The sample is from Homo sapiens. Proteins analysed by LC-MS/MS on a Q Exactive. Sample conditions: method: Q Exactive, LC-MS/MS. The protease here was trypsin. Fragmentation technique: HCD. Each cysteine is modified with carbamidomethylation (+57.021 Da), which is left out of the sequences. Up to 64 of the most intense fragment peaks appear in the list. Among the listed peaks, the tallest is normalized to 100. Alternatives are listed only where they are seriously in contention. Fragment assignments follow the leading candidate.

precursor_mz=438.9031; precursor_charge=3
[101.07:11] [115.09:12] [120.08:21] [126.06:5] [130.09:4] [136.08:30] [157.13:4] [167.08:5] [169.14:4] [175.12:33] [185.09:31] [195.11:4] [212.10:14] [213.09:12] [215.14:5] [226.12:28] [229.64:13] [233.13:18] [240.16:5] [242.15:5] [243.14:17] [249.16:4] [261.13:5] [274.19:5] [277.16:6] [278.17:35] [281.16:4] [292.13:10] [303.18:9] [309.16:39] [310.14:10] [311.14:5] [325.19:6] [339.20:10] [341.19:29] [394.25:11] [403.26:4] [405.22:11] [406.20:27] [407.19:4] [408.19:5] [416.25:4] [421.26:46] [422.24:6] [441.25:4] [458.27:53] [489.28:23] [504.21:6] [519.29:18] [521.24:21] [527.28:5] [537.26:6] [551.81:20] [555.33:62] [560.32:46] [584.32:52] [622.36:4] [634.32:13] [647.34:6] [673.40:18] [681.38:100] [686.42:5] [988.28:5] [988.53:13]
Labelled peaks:
m/z 120.08: immonium F
m/z 136.08: immonium Y
m/z 175.12: y1
m/z 185.09: a2
m/z 195.11: internal PP
m/z 212.10: internal PN
m/z 213.09: b2
m/z 233.13: internal PY-CO
m/z 261.13: internal PY
m/z 274.19: y2
m/z 292.13: b3-H2O
m/z 309.16: internal PPN
m/z 310.14: b3
m/z 311.14: internal YF
m/z 325.19: internal PNL
m/z 341.19: y5²⁺
m/z 407.19: b4
m/z 408.19: internal PYF
m/z 421.26: y3
m/z 422.24: internal PPNL
m/z 504.21: b5-NH3
m/z 521.24: b5
m/z 551.81: y9²⁺
m/z 584.32: y4
m/z 634.32: b6
m/z 681.38: y5
m/z 988.53: y8-NH3
Sequence: DPPPNLPYFVR (confident)
PTMs: none; Calculated monoisotopic mass: 1313.6768 Da; Explained intensity: 53%; Cleavages seen: 9 of 10; From protein: Large ribosomal subunit protein mL49 (MRPL49, Q13405); Order not shown by the fragments: D1-P2